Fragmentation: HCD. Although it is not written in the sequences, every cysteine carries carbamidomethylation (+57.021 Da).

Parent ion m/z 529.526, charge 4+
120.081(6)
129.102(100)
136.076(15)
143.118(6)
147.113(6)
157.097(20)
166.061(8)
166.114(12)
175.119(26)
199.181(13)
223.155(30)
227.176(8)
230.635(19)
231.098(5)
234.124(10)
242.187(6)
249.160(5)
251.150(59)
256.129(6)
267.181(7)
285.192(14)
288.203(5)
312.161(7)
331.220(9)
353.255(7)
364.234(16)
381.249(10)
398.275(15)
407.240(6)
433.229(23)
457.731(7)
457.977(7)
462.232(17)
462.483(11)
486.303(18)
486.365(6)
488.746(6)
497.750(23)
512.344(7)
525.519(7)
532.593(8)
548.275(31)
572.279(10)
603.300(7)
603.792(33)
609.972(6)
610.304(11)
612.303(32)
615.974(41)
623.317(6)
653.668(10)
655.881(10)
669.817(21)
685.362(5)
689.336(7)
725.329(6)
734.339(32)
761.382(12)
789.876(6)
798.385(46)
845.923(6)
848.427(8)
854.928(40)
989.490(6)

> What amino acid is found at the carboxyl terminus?
Arginine, written R.

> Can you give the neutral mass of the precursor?
It is 2114.075 Da, since (m/z − 1.00728) × 4 gives that value.

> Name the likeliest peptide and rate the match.
[+43.0058]-ILHLKEDQTEYLEERR [firm, 99%]

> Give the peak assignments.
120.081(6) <unknown>
129.102(100) <a1>
136.076(15) <immonium Y>
143.118(6) <unknown>
147.113(6) <unknown>
157.097(20) <b1>
166.061(8) <unknown>
166.114(12) <y2²⁺>
175.119(26) <y1>
199.181(13) <unknown>
223.155(30) <int. LH-CO>
227.176(8) <unknown>
230.635(19) <y3²⁺>
231.098(5) <int. TE>
234.124(10) <unknown>
242.187(6) <a2>
249.160(5) <unknown>
251.150(59) <int. LH>
256.129(6) <unknown>
267.181(7) <unknown>
285.192(14) <unknown>
288.203(5) <unknown>
312.161(7) <unknown>
331.220(9) <y2>
353.255(7) <unknown>
364.234(16) <int. LHL>
381.249(10) <unknown>
398.275(15) <unknown>
407.240(6) <b3>
433.229(23) <y6²⁺>
457.731(7) <unknown>
457.977(7) <unknown>
462.232(17) <y14⁴⁺>
462.483(11) <y14⁴⁺+i>
486.303(18) <unknown>
486.365(6) <unknown>
488.746(6) <y7-H2O²⁺>
497.750(23) <y7²⁺>
512.344(7) <unknown>
525.519(7) <unknown>
532.593(8) <y12³⁺>
548.275(31) <y8²⁺>
572.279(10) <y4-NH3>
603.300(7) <y9-H2O²⁺>
603.792(33) <y9-NH3²⁺>
609.972(6) <unknown>
610.304(11) <unknown>
612.303(32) <y9²⁺>
615.974(41) <y14³⁺>
623.317(6) <unknown>
653.668(10) <y15³⁺>
655.881(10) <unknown>
669.817(21) <y10²⁺>
685.362(5) <y5-NH3>
689.336(7) <unknown>
725.329(6) <y11-H2O²⁺>
734.339(32) <y11²⁺>
761.382(12) <unknown>
789.876(6) <y12-NH3²⁺>
798.385(46) <y12²⁺>
845.923(6) <y13-H2O²⁺>
848.427(8) <y6-NH3>
854.928(40) <y13²⁺>
989.490(6) <unknown>